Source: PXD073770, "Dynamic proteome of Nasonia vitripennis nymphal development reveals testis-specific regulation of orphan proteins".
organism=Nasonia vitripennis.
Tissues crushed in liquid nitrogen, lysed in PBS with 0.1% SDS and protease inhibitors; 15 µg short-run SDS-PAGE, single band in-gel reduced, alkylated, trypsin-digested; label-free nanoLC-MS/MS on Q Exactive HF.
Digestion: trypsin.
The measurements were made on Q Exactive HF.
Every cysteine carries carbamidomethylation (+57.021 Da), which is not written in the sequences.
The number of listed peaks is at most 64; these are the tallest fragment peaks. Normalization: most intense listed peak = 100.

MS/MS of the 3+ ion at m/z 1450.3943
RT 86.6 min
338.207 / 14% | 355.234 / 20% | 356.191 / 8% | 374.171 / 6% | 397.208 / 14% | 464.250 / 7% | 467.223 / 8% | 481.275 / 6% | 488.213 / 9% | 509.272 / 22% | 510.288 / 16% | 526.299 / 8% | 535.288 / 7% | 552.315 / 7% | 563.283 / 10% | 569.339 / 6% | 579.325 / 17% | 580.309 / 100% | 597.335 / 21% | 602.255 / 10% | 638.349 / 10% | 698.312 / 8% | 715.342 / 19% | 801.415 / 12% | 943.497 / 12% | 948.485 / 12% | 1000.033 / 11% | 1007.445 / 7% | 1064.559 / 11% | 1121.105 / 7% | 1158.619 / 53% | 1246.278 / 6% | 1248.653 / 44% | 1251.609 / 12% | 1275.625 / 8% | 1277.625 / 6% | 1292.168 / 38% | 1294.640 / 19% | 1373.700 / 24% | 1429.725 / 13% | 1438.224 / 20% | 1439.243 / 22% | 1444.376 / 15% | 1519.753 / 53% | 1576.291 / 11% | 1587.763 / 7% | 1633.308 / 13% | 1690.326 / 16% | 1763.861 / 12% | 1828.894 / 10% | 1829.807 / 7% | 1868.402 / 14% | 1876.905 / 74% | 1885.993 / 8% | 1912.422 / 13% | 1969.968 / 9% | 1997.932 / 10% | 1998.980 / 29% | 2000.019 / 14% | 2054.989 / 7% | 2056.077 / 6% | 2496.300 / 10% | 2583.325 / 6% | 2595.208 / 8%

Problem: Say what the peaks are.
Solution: b3-NH3 (338.207), b3 (355.234), internal LGNA (356.191), internal PEF (374.171), y3 (397.208), internal PEFN (488.213), b5-NH3 (509.272), y4 (510.288), b5 (526.299), a6 (569.339), b6-H2O (579.325), b6-NH3 (580.309), b6 (597.335), internal PEFNN (602.255), y5 (638.349), internal PEFNNI (715.342), y6 (801.415), y16++ (943.497), y7 (948.485), y17++ (1000.033), y18++ (1064.559), y19++ (1121.105), y9 (1158.619), y22++ (1248.653), y23++ (1292.168), b12-NH3 (1294.640), y24++ (1373.700), y11 (1429.725), y25++ (1438.224), prec-H2O+++ (1444.376), y26++ (1519.753), y27++ (1576.291), b29-NH3++ (1587.763), y28++ (1633.308), y29++ (1690.326), y30++ (1763.861), y32-NH3++ (1868.402), y32++ (1876.905), y16 (1885.993), y33++ (1912.422), y22 (2496.300), y23 (2583.325)

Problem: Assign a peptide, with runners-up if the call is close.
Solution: QLLGNAPEFNNIYEYSPSALELGQTAVRDPIFYQLYSK
Probability: 99%

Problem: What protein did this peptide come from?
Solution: Uncharacterized protein (A0A7M7PXX6), residues 407 to 444 (shared; other genes: 2).

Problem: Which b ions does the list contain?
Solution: b3, b5 and b6.